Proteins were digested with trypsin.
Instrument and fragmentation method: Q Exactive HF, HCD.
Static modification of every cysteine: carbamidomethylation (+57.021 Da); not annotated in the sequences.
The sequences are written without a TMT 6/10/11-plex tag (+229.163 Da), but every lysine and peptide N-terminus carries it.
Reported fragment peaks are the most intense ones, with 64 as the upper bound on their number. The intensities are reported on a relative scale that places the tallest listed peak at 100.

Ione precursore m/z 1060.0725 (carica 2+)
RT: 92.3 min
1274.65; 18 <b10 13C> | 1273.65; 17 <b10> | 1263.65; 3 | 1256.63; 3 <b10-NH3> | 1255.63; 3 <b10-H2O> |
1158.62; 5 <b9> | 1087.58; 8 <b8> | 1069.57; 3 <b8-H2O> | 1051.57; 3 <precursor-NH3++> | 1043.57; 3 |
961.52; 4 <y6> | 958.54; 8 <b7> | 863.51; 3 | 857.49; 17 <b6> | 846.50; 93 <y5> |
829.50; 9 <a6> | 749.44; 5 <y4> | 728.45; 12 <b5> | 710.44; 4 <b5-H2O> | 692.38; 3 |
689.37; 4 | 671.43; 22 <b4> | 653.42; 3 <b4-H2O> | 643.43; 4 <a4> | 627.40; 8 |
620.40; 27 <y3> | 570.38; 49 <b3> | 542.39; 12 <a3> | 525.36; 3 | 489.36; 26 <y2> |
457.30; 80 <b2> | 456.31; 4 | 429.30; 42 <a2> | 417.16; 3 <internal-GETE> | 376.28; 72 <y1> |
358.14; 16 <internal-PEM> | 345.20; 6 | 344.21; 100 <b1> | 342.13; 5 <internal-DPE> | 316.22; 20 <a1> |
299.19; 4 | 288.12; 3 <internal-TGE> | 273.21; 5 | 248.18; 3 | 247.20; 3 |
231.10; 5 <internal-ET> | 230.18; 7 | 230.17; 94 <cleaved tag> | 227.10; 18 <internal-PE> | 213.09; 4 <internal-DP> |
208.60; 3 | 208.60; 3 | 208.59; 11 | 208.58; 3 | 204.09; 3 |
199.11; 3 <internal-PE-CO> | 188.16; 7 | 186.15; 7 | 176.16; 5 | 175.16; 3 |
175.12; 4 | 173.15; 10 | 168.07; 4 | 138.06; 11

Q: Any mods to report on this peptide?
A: No modifications to list.

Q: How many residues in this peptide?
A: It has 15 residues.

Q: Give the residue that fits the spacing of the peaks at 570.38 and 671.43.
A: For a gap of 101.05, the match is threonine (T), with residue mass 101.05.

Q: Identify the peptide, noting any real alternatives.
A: NLLTGETEADPEMIK
How sure: confident

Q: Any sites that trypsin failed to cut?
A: It has none.